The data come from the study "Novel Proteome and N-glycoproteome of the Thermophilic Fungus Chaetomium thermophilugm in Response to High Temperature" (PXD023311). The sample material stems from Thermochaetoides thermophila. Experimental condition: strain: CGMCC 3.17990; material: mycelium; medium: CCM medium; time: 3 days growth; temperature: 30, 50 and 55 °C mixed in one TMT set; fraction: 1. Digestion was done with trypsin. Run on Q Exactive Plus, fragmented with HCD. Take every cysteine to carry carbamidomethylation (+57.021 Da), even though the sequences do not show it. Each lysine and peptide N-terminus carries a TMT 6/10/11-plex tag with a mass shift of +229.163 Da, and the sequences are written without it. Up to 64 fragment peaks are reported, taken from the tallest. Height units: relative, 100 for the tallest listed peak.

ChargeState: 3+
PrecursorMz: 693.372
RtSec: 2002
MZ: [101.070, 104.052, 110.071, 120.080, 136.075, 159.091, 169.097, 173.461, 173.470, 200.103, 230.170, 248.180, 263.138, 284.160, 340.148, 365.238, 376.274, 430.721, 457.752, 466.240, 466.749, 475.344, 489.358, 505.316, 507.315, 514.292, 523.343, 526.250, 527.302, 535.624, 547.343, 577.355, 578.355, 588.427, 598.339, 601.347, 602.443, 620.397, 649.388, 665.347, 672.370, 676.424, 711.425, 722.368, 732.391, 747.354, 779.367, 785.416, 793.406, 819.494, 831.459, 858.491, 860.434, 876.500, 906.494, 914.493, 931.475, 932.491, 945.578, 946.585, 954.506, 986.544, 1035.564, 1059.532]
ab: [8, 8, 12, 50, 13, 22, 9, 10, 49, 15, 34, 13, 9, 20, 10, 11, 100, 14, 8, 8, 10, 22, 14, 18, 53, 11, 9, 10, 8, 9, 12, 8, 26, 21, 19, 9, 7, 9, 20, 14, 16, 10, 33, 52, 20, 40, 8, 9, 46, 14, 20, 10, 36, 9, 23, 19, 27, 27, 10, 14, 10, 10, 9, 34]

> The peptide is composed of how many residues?
It has 15 residues.

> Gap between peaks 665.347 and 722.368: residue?
The separation is 57.021, consistent with glycine (G) at residue mass 57.021.

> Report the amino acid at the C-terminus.
Lysine, i.e. K.

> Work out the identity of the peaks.
376.274 is y1 +K, 505.316 is y2 +E, 665.347 is y3 +C, 722.368 is y4 +G, 793.406 is y5 +A, 906.494 is y6 +L, 747.354 is b5, 860.434 is b6 +L, 931.475 is b7 +A, 1059.532 is b8 +Q, 101.070 is imm Q, 104.052 is imm M, 230.170 is whole tag

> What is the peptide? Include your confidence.
AMEEGLAQLLAGCEK
Match probability: 0.99
Runners-up: nothing close

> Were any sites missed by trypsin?
No missed cleavages.

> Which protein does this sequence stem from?
Elongator complex protein 1 (CTHT_0013680, G0S1I1, Chaetomium thermophilum), residues 1247 to 1261.